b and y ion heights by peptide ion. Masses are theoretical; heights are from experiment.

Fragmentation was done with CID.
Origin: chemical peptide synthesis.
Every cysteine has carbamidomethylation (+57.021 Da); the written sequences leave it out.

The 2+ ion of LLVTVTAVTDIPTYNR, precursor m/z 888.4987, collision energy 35
289.16  0.016 <y2>
326.24  0.008 <b3>
427.29  0.031 <b4>
452.23  0.022 <y3>
490.25  0.005 <y8++>
526.36  0.040 <b5>
553.27  0.029 <y4>
575.30  0.018 <y10++>
627.41  0.082 <b6>
650.33  1.000 <y5>
675.36  0.023 <y12++>
698.44  0.088 <b7>
763.41  0.175 <y6>
775.41  0.097 <y14++>
797.51  0.088 <b8>
831.96  0.098 <y15++>
878.44  0.167 <y7>
898.56  0.023 <b9>
979.48  0.332 <y8>
1013.59  0.134 <b10>
1078.55  0.182 <y9>
1126.67  0.289 <b11>
1149.59  0.083 <y10>
1223.72  0.013 <b12>
1250.64  0.149 <y11>
1324.77  0.020 <b13>
1349.71  0.012 <y12>
1450.75  0.013 <y13>
1487.84  0.016 <b14>
1549.82  0.008 <y14>
1601.88  0.020 <b15>
1662.91  0.002 <y15>

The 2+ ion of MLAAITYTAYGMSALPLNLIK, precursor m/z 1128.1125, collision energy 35
316.17  0.001 <b3>
373.28  0.017 <y3>
387.21  0.008 <b4>
487.32  0.044 <y4>
500.29  0.017 <b5>
550.33  0.004 <y10++>
600.41  0.009 <y5>
601.34  0.017 <b6>
660.37  0.002 <y12++>
695.89  0.003 <y13++>
697.46  1.000 <y6>
746.42  0.020 <y14++>
764.40  0.027 <b7>
810.54  0.312 <y7>
865.45  0.031 <b8>
878.47  0.005 <y16++>
881.58  0.174 <y8>
935.01  0.009 <y17++>
936.49  0.054 <b9>
968.61  0.288 <y9>
970.53  0.026 <y18++>
1006.05  0.010 <y19++>
1062.59  0.006 <y20++>
1099.55  0.247 <b10>
1099.65  0.247 <y10>
1156.57  0.372 <b11>
1156.68  0.372 <y11>
1287.61  0.151 <b12>
1319.74  0.227 <y12>
1374.64  0.104 <b13>
1390.78  0.094 <y13>
1445.68  0.118 <b14>
1491.82  0.096 <y14>
1558.76  0.555 <b15>
1654.89  0.028 <y15>
1655.82  0.039 <b16>
1755.93  0.044 <y16>
1768.90  0.038 <b17>
1869.02  0.007 <y17>
1882.94  0.019 <b18>
1996.03  0.025 <b19>

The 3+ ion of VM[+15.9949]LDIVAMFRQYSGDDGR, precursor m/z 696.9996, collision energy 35
232.14  0.020 <y2>
247.11  0.038 <b2>
260.11  0.006 <y5++>
347.17  0.020 <y3>
360.20  0.025 <b3>
385.16  0.009 <y7++>
449.19  0.007 <y8++>
462.19  0.007 <y4>
475.22  0.029 <b4>
519.22  0.020 <y5>
527.24  0.032 <y9++>
588.31  0.043 <b5>
596.81  0.020 <b10++>
600.77  0.038 <y10++>
606.25  0.049 <y6>
666.29  0.097 <y11++>
742.38  0.016 <b12++>
751.35  0.226 <y13++>
758.41  0.033 <b7>
769.31  0.021 <y7>
785.89  0.028 <b13++>
807.89  0.122 <y14++>
814.40  0.015 <b14++>
865.40  0.232 <y15++>
871.92  0.019 <b15++>
889.45  0.022 <b8>
897.37  0.024 <y8>
921.94  1.000 <y16++>
929.43  0.021 <b16++>
1036.52  0.009 <b9>
1053.47  0.003 <y9>
1192.62  0.005 <b10>
1200.54  0.001 <y10>
1320.68  0.002 <b11>
1331.58  0.001 <y11>
1402.62  0.001 <y12>
1483.74  0.002 <b12>

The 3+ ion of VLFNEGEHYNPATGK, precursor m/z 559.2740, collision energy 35
204.13  0.001 <y2>
213.16  0.065 <b2>
237.14  0.001 <y5++>
294.16  0.001 <y6++>
305.18  0.002 <y3>
360.23  0.008 <b3>
376.22  0.001 <y4>
444.22  0.009 <y8++>
463.72  0.002 <b8++>
473.27  0.010 <y5>
474.27  0.015 <b4>
508.74  0.003 <y9++>
537.25  0.034 <y10++>
587.31  0.003 <y6>
601.78  0.022 <y11++>
602.28  0.022 <b10++>
603.31  0.007 <b5>
650.80  0.002 <b11++>
658.80  0.081 <y12++>
660.34  0.010 <b6>
686.32  0.002 <b12++>
732.33  1.000 <y13++>
750.38  0.004 <y7>
765.35  0.002 <b14++>
788.87  0.086 <y14++>
789.38  0.086 <b7>
887.44  0.002 <y8>
926.44  0.001 <b8>
1073.50  0.002 <y10>
1202.54  0.001 <y11>
1203.54  0.001 <b10>
1300.60  0.001 <b11>

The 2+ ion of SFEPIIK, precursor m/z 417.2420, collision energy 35
147.11  0.024 <y1>
235.11  0.364 <b2>
260.20  0.017 <y2>
300.19  0.003 <y5++>
364.15  0.090 <b3>
373.73  0.049 <y6++>
461.20  0.002 <b4>
470.33  0.228 <y4>
574.29  0.010 <b5>
599.38  1.000 <y5>
687.37  0.052 <b6>
746.44  0.018 <y6>

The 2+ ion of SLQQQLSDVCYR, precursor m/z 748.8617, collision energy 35
329.18  0.081 <b3>
338.18  0.162 <y2>
400.17  0.046 <y6++>
457.24  0.122 <b4>
498.21  0.905 <y3>
585.30  0.374 <b5>
597.28  0.295 <y4>
648.80  0.315 <y10++>
698.38  0.398 <b6>
705.35  0.341 <y11++>
712.31  0.832 <y5>
785.42  0.081 <b7>
799.34  1.000 <y6>
900.44  0.156 <b8>
912.42  0.548 <y7>
999.51  0.392 <b9>
1040.48  0.347 <y8>
1159.54  0.127 <b10>
1168.54  0.290 <y9>
1296.60  0.016 <y10>
1322.60  0.112 <b11>
1409.68  0.011 <y11>